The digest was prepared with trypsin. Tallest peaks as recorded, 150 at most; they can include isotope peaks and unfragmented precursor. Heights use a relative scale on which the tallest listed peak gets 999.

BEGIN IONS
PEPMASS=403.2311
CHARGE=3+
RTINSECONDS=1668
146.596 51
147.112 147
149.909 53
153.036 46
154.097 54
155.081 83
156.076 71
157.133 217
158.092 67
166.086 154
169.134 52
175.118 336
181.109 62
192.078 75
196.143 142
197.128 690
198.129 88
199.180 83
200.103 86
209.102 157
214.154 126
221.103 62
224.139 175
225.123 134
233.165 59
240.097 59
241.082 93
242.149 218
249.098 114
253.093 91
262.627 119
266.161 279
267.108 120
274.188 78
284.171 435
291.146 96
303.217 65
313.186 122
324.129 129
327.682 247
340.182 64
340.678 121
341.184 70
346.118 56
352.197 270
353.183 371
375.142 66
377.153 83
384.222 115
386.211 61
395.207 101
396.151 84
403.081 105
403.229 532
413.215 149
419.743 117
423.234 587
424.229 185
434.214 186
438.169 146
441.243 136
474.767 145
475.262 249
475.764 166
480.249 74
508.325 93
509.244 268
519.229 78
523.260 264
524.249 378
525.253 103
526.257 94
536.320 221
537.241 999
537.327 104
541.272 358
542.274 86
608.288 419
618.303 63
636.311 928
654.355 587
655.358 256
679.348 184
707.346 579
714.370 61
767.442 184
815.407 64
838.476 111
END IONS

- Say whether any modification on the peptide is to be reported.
  Negative.

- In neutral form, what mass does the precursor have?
  1206.671 Da, obtained as 3 × (m/z − 1.00728).

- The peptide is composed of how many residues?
  Residues: 10.

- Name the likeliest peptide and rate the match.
  QLQALLQEHK
Reliability: 0.99
Other contenders: -

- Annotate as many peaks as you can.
  423.234 [b(4)-H2O] | 654.355 [y(5)] | 403.229 [precursor^3] | 284.171 [y(2)] | 524.249 [y(4)-NH3] | 353.183 [b(3)-NH3] | 541.272 [y(4)] | 266.161 [y(2)-H2O] | 352.197 [b(3)-H2O] | 523.260 [y(4)-H2O] | 655.358 [y(5)+i] | 475.262 [y(8)-NH3^2] | 327.682 [y(5)^2] | 536.320 [b(5)-H2O] | 242.149 [b(2)] | 767.442 [y(6)] | 224.139 [b(2)-H2O] | 475.764 [y(8)-NH3^2+i] | 413.215 [y(3)] | 147.112 [y(1)] | 474.767 [y(8)-H2O^2] | 441.243 [b(4)] | 225.123 [b(2)-NH3] | 214.154 [a(2)] | 313.186 [internal LQA] | 267.108 [internal EH] | 262.627 [y(4)-NH3^2] | 419.743 [y(7)^2] | 384.222 [y(6)^2] | 249.098 [internal EH-H2O] | 838.476 [y(7)] | 537.327 [b(5)-H2O+i] | 525.253 [y(4)-NH3+i] | 395.207 [y(3)-H2O] | 542.274 [y(4)+i] | 200.103 [internal QA]

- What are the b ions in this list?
  b2 and b4.

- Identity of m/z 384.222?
  m/z 384.222 is identified as y(6)^2, representing the last 6 residues (LLQEHK), charge 2+.

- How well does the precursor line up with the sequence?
  The theoretical m/z is 403.2313, which gives an error of -0.5 ppm.

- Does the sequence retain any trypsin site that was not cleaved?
  No missed cleavages.